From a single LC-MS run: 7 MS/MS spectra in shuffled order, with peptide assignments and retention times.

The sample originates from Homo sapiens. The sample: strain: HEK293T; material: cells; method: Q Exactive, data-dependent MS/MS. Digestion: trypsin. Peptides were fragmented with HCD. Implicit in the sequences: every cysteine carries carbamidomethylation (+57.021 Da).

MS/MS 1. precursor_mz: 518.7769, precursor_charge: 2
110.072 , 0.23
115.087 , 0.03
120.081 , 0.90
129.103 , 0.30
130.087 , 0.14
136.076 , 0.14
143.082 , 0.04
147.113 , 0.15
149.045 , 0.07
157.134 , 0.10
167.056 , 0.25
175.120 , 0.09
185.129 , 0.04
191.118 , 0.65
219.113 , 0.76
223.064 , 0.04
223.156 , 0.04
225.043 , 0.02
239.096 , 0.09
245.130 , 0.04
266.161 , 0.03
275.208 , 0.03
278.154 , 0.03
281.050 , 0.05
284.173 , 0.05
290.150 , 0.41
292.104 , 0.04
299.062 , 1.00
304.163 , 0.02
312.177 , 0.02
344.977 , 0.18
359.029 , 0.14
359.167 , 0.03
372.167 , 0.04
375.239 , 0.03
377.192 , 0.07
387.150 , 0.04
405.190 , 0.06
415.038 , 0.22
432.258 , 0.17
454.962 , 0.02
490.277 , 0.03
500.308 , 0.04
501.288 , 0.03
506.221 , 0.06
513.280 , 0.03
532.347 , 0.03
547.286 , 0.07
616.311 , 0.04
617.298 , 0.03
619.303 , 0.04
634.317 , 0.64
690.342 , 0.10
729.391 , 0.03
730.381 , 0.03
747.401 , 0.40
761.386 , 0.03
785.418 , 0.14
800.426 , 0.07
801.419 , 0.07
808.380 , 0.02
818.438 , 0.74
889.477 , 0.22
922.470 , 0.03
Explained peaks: {"147.11": "y(1)", "432.26": "y(3)", "547.29": "y(4)", "634.32": "y(5)", "747.40": "y(6)", "818.44": "y(7)", "889.48": "y(8)", "219.11": "b(2)", "290.15": "b(3)", "129.10": "y(1)-H2O", "130.09": "y(1)-NH3", "616.31": "y(5)-H2O", "729.39": "y(6)-H2O", "730.38": "y(6)-NH3", "800.43": "y(7)-H2O", "801.42": "y(7)-NH3", "191.12": "a(2)", "115.09": "AA-CO internal", "143.08": "AA internal", "157.13": "AL-CO internal", "185.13": "AL internal", "359.17": "SDR internal", "120.08": "F immonium"}
Best candidate: FAALSDREK
Confidence: almost certain, 99%
RT: 47.5 min

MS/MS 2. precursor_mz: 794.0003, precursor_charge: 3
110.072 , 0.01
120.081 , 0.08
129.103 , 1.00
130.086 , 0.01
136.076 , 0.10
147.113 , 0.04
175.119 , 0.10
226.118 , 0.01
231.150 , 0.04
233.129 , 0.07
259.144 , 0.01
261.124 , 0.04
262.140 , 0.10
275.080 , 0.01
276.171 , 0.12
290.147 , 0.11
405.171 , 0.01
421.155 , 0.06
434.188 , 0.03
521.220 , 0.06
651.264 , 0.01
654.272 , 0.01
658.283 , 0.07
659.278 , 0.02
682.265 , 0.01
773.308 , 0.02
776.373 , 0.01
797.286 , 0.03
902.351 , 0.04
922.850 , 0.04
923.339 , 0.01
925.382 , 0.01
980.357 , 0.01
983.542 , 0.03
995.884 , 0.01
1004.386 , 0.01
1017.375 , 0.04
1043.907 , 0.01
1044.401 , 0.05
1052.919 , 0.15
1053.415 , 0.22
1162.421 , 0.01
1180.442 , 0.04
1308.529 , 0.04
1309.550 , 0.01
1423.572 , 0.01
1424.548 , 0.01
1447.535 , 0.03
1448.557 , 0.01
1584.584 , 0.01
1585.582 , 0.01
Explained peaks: {"147.11": "y(1)", "262.14": "y(2)", "434.19": "y(4)", "521.22": "y(5)", "658.28": "y(6)", "773.31": "y(7)", "902.35": "y(8)", "1017.38": "y(9)", "1180.44": "y(10)", "1308.53": "y(11)", "1423.57": "y(12)", "922.85": "y(15)²⁺", "1004.39": "y(16)²⁺", "1052.92": "y(17)²⁺", "276.17": "b(2)", "129.10": "y(1)-H2O", "130.09": "y(1)-NH3", "1162.42": "y(10)-H2O", "995.88": "y(16)-NH3²⁺", "1043.91": "y(17)-H2O²⁺", "1044.40": "y(17)-NH3²⁺", "259.14": "b(2)-NH3", "421.16": "PYC internal", "682.27": "PYCNF internal", "110.07": "H immonium", "120.08": "F immonium", "136.08": "Y immonium", "1053.42": "y(17)²⁺ M+1"}
Best candidate: FKPYCNFDKYDEDHSGDDK
Confidence: almost certain, 99%
RT: 84.0 min

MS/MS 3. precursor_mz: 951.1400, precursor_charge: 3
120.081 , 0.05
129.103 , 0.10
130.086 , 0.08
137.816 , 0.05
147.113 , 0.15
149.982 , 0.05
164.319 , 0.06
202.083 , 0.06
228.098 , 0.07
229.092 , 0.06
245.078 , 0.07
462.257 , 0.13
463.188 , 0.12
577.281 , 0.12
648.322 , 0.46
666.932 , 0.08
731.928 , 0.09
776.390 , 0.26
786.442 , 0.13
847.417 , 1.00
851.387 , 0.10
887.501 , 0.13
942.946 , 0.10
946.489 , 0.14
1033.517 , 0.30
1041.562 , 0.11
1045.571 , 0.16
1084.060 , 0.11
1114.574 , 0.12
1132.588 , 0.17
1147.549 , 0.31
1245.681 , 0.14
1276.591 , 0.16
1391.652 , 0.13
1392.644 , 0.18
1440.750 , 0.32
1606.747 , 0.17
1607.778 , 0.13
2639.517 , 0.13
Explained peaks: {"147.11": "y(1)", "462.26": "y(4)", "577.28": "y(5)", "648.32": "y(6)", "776.39": "y(7)", "847.42": "y(8)", "946.49": "y(9)", "1033.52": "y(10)", "1147.55": "y(11)", "1276.59": "y(12)", "1391.65": "y(13)", "1606.75": "y(16)", "786.44": "b(7)", "887.50": "b(8)", "1045.57": "b(10)", "1132.59": "b(11)", "1245.68": "b(12)", "129.10": "y(1)-H2O", "130.09": "y(1)-NH3", "851.39": "y(17)-H2O²⁺", "1114.57": "b(11)-H2O", "202.08": "NS internal", "245.08": "DE internal", "1392.64": "y(13) M+1"}
Best candidate: SRIQTSLTSASLGSADENSVAQADDSLK
Confidence: almost certain, 99%
RT: 137.3 min

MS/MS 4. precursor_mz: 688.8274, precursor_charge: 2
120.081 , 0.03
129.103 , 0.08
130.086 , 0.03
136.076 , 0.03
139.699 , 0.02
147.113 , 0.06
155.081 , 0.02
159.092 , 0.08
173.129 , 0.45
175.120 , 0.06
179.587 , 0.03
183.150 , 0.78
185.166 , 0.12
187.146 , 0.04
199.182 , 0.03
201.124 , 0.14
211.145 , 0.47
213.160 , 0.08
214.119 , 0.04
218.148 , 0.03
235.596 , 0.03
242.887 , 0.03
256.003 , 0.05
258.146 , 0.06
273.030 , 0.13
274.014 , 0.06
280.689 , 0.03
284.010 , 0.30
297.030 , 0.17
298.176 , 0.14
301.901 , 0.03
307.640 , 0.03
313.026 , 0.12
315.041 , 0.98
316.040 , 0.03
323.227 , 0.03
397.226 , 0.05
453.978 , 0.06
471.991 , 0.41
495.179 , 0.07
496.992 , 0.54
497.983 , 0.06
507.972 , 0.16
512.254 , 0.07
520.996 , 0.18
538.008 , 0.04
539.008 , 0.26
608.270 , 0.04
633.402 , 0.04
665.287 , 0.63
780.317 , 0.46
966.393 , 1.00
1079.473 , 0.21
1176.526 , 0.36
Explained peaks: {"175.12": "y(1)", "495.18": "y(3)", "608.27": "y(4)", "665.29": "y(5)", "780.32": "y(6)", "966.39": "y(7)", "1079.47": "y(8)", "1176.53": "y(9)", "201.12": "b(2)", "298.18": "b(3)", "173.13": "a(2)", "397.23": "PLW internal", "512.25": "PLWD internal", "159.09": "W immonium"}
Best candidate: SLPLWDGLCCR
Confidence: almost certain, 99%
RT: 193.3 min

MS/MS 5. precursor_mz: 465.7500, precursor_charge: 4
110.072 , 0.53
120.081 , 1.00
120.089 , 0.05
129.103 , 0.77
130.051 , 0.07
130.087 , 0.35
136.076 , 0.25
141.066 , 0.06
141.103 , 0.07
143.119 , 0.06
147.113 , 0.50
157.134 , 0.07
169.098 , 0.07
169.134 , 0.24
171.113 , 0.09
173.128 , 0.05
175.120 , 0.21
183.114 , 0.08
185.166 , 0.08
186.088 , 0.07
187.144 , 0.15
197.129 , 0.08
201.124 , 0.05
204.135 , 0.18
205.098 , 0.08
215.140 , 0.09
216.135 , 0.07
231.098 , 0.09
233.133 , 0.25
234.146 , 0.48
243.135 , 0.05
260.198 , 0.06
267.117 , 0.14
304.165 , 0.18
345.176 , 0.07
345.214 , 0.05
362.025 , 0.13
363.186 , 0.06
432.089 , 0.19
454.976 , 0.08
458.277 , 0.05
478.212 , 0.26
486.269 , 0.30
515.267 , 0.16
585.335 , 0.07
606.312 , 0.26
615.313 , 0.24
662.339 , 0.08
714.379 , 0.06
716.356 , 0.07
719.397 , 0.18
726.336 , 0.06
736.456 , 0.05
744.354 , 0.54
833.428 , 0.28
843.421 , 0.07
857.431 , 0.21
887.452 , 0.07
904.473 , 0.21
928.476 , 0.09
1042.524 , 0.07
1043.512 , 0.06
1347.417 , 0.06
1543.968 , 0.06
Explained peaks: {"147.11": "y(1)", "234.15": "y(2)", "363.19": "y(3)", "478.21": "y(4)", "606.31": "y(5)", "719.40": "y(6)", "833.43": "y(7)", "904.47": "y(8)", "585.34": "b(5)", "714.38": "b(6)", "843.42": "b(7)", "857.43": "b(15)²⁺", "129.10": "y(1)-H2O", "130.09": "y(1)-NH3", "216.14": "y(2)-H2O", "345.18": "y(3)-H2O", "231.10": "y(4)-NH3²⁺", "887.45": "y(8)-NH3", "169.10": "b(2)-H2O", "486.27": "SRLE internal"}
Best candidate: VSRLEEELANLKDESK
Confidence: almost certain, 99%
RT: 143.9 min

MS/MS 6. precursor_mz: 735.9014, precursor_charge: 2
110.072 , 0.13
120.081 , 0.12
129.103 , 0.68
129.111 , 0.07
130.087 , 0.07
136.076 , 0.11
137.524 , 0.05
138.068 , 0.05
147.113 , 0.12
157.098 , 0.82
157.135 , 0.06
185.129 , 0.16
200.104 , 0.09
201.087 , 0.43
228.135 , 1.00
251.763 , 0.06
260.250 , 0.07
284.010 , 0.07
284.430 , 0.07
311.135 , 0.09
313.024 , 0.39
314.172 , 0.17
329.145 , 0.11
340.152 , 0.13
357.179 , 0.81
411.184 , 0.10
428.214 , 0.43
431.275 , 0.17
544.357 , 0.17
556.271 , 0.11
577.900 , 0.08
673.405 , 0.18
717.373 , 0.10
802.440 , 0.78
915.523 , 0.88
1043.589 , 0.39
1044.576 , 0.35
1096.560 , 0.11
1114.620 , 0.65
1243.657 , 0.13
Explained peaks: {"147.11": "y(1)", "431.28": "y(3)", "544.36": "y(4)", "673.41": "y(5)", "802.44": "y(6)", "915.52": "y(7)", "1043.59": "y(8)", "1114.62": "y(9)", "1243.66": "y(10)", "157.10": "b(1)", "228.14": "b(2)", "357.18": "b(3)", "428.21": "b(4)", "556.27": "b(5)", "130.09": "y(1)-NH3", "129.10": "a(1)", "200.10": "AQ internal", "201.09": "AE internal", "311.14": "EAQ-H2O internal", "329.15": "EAQ internal"}
Best candidate: [+43.0058]-LAEAQIEELRQK
Confidence: almost certain, 99%
RT: 156.7 min

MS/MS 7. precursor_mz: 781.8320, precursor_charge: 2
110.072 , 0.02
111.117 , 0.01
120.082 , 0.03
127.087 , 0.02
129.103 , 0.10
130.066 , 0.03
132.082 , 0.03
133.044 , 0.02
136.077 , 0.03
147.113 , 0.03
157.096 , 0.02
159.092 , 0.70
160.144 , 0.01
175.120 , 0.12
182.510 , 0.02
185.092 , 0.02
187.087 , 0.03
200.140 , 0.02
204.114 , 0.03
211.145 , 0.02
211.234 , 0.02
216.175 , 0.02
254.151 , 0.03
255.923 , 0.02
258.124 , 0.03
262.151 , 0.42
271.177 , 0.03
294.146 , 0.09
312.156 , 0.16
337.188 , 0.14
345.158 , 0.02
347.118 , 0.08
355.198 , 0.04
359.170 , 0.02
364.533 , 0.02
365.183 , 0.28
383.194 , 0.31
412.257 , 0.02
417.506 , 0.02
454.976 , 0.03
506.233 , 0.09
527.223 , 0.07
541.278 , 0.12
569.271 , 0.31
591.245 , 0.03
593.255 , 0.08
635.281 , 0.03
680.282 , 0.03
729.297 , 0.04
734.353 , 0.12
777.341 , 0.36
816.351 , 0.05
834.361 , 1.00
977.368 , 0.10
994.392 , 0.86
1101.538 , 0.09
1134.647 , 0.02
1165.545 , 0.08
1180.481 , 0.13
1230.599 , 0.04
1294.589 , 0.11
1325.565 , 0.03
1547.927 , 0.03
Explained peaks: {"175.12": "y(1)", "262.15": "y(2)", "593.26": "y(5)", "680.28": "y(6)", "777.34": "y(7)", "834.36": "y(8)", "994.39": "y(9)", "1180.48": "y(10)", "312.16": "b(3)", "383.19": "b(4)", "569.27": "b(5)", "359.17": "y(3)-H2O", "816.35": "y(8)-H2O", "977.37": "y(9)-NH3", "294.15": "b(3)-H2O", "365.18": "b(4)-H2O", "355.20": "a(4)", "541.28": "a(5)", "157.10": "PS-CO internal", "185.09": "PS internal", "258.12": "AW internal", "345.16": "SAW internal", "347.12": "WC internal", "133.04": "C(cam) immonium", "159.09": "W immonium"}
Best candidate: [-17.0265]-QLSAWCGPSSEDSR
Confidence: almost certain, 99%
RT: 136.1 min